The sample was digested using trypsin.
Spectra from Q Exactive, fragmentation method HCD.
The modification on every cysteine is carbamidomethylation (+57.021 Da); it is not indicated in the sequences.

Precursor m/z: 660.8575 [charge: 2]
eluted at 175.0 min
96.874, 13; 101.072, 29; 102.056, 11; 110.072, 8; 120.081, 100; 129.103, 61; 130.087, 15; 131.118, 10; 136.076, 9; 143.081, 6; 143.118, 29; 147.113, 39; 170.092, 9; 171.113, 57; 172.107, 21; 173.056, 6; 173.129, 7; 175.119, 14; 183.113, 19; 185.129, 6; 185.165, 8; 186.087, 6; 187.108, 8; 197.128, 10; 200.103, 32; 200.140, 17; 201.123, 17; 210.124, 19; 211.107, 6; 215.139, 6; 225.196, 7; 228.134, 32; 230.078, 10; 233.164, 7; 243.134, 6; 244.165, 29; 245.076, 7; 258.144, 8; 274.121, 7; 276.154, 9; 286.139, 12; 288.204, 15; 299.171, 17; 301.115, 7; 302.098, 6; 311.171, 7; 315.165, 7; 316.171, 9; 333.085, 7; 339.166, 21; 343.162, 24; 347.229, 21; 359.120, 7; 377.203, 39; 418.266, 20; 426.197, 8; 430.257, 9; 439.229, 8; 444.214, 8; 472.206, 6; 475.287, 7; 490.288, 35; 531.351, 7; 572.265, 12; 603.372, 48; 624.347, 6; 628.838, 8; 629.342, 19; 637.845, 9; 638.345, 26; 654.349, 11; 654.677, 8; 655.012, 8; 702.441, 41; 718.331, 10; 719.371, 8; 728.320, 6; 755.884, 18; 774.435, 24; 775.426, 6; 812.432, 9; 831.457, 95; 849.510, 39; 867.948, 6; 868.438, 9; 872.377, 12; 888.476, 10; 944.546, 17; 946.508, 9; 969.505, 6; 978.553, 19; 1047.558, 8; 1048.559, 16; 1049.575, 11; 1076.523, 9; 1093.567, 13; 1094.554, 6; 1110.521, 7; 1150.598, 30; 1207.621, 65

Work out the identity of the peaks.
147.113 y1 +K
276.154 y2 +E
377.203 y3 +T
490.288 y4 +L
603.372 y5 +L
702.441 y6 +V
849.510 y7 +F
978.553 y8 +E
1150.598 y10 +GD
1207.621 y11 +G
171.113 b2 +LG
228.134 b3 +G
343.162 b4 +D
472.206 b5 +E
129.103 y1-H2O
130.087 y1-NH3
258.144 y2-H2O
210.124 b3-H2O
143.118 a2
200.140 a3
315.165 a4
173.056 int. GD
197.128 int. LT-H2O
215.139 int. LT
230.078 int. GGD
245.076 int. DE
302.098 int. GDE
359.120 int. GGDE
102.056 imm. E
120.081 imm. F

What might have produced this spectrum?
LGGDEFVLLTEK [high]

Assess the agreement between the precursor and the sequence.
+2.4 ppm, based on a calculated m/z of 660.8559.

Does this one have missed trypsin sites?
No missed cleavages.

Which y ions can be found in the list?
y1, y2, y3, y4, y5, y6, y7, y8, y10 and y11.

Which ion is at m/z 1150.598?
Peak m/z 1150.598 -> y10: the last 10 residues (GDEFVLLTEK), charge 1+.